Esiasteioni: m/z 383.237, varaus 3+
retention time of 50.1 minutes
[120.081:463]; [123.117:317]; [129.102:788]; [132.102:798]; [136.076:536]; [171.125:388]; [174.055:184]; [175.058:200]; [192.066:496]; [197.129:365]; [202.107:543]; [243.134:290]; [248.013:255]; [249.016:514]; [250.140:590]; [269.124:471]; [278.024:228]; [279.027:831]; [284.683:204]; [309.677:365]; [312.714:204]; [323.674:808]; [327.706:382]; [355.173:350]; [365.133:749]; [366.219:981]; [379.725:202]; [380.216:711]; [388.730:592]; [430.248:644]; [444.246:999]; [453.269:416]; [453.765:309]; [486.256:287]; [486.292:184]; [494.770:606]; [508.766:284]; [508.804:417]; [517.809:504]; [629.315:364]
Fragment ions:
y1 132.102
Imm-Y 136.076
b8^2 508.804
b5^2 327.706
Ranked matches:
  RDLLRYAKL - highly likely
Bonds covered: 2 of 8 | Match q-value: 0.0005 | Protein: Exocyst complex component 1 (EXOC1, Q9NV70) | Protein positions: 383-391 | Species: Homo sapiens

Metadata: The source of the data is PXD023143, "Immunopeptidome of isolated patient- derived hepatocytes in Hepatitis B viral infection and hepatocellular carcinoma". Taxonomy: Homo sapiens. Sample conditions: extract: HLA-I bound peptides (immunoprecipitation). Was there a digestion step? No, the peptides were measured without protease treatment. Which instrument and fragmentation? Orbitrap Fusion Lumos and HCD.